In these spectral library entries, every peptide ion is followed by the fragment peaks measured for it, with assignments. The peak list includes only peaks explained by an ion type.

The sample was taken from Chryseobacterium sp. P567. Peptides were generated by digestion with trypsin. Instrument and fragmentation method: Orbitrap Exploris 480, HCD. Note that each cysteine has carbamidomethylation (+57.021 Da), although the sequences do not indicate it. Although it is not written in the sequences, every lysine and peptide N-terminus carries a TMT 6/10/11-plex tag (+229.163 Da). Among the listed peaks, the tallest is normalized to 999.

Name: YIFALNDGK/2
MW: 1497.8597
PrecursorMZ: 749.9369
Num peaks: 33
120.081 17 imm F
230.170 961 whole tag
261.160 20 IF internal
332.197 41 IFA internal
365.238 266 a1
376.276 99 y1
393.233 865 b1
433.297 999 y2
478.322 183 a2
506.317 560 b2
548.324 176 y3
625.390 88 a3
645.340 39 y4-NH3
653.385 461 b3
662.367 314 y4
696.429 68 a4
724.422 475 b4
740.932 51 precursor-H2O++
741.424 133 precursor-NH3++
775.450 285 y5
809.511 38 a5
829.460 15 y6-NH3
837.506 238 b5
846.486 323 y6
951.549 103 b6
975.544 21 y7-H2O
976.530 26 y7-NH3
993.555 521 y7
1049.551 20 b7-NH3
1066.576 380 b7
1089.620 18 y8-NH3
1106.640 275 y8
1123.601 32 b8
Confidence: 99%